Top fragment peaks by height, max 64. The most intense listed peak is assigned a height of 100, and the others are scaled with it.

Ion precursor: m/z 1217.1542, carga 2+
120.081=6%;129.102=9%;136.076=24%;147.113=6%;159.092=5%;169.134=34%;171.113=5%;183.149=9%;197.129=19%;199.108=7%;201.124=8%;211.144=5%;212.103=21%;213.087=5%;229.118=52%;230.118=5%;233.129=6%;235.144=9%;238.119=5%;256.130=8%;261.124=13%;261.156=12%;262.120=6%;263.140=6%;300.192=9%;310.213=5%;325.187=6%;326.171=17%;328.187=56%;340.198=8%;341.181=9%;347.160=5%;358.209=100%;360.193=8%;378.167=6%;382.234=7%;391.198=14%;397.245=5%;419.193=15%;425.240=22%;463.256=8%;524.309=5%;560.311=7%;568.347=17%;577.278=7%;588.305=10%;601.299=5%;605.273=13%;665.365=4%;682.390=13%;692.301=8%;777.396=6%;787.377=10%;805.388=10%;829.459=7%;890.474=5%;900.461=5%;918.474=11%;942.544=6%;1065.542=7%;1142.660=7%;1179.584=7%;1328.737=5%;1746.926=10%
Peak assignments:
147.113  y1
261.156  y2
358.209  y3
568.347  y5
682.390  y6
829.459  y7
942.544  y8
1142.660  y10
1328.737  y11
1746.926  y15
229.118  b2
328.187  b3
588.305  b5
129.102  y1-H2O
340.198  y3-H2O
341.181  y3-NH3
665.365  y6-NH3
201.124  a2
300.192  a3
560.311  a5
169.134  PV-CO internal
171.113  PT-CO internal
183.149  PI-CO internal
197.129  PV internal
199.108  PT internal
211.144  PI internal
212.103  NP internal
233.129  YP-CO internal
235.144  VY-CO internal
238.119  PTG-H2O internal
256.130  PTG internal
261.124  YP internal
262.120  FN internal
263.140  VY internal
325.187  NPI internal
360.193  VYP internal
378.167  DVY internal
419.193  PTGY internal
605.273  PTGYW internal
692.301  PTGYWS internal
120.081  immonium F
136.076  immonium Y
159.092  immonium W
Best candidate: IDVYPVPTGYWSLLFNPIPNK
Posterior probability: 0.99
PTMs: none
Elemental formula: C119H173N25O30
Calculated monoisotopic mass: 2432.2780 Da
Cleavages seen: 13 of 20
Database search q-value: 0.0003
From protein: Lipoprotein, putative (TDE_1072, Q73NT0)
Taxon: Treponema denticola
Measured neutral mass: 2432.294 Da
Order not fixed by the main ion series: I1-D2, Y4-P5, P7-Y10, S12-L13, P17-I18

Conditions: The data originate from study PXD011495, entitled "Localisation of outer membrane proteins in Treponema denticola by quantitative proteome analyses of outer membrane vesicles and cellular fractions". The analysed material came from Treponema denticola ATCC 35405. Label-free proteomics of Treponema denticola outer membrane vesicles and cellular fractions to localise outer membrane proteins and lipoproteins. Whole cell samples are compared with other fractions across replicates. Sample conditions: strain: ATCC 35405. The protease here was trypsin. Acquired on Q Exactive with HCD.